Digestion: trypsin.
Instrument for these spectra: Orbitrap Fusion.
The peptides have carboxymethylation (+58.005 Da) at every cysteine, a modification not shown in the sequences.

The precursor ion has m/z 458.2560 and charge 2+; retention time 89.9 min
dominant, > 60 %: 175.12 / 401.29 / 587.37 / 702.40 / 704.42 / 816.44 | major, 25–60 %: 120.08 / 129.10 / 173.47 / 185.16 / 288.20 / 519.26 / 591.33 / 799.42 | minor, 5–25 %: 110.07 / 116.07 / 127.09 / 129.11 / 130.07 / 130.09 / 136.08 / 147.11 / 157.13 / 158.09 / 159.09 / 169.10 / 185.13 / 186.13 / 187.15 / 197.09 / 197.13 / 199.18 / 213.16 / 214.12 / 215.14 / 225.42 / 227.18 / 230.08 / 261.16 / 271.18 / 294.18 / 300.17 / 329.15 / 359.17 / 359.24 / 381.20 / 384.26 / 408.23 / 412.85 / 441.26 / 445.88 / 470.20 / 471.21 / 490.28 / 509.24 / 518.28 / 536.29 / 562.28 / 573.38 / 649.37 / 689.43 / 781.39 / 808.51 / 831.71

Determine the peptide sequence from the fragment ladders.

The precursor is at m/z 458.2560, its charge is 2+, and its neutral mass is 914.497 Da.

The y-ion series, read from the C-terminus, with a start of 19.018 (water plus a proton):
y1 175.12: +156.10 = R
y2 288.20: +113.08 = L/I
y3 401.29: +113.09 = L/I
y4 587.37: +186.08 = W
y5 702.40: +115.03 = D
y6 816.44: +114.04 = N
Difference between MH+ and the last y ion: 99.06 = V

b ladder (N-terminus first), start = proton (1.007):
b2 214.12: +213.11 = a gap that fits G + R, or N + V (order open)
b3 329.15: +115.03 = D

The spectrum matches VNDWLLR, whose calculated mass is 914.497 Da. These steps cannot tell L from I.

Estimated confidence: confident, 99%
Fragment ions:
y1-NH3: 158.09
imm W: 159.09
y1: 175.12
a2: 186.13
b2-NH3: 197.09
int(LL-CO): 199.18
b2: 214.12
int(LL): 227.18
int(ND): 230.08
y2-NH3: 271.18
y2: 288.20
y4^2: 294.18
int(WL): 300.17
b3: 329.15
y3-NH3: 384.26
y3: 401.29
y4: 587.37
y5: 702.40
y6-NH3: 799.42
y6: 816.44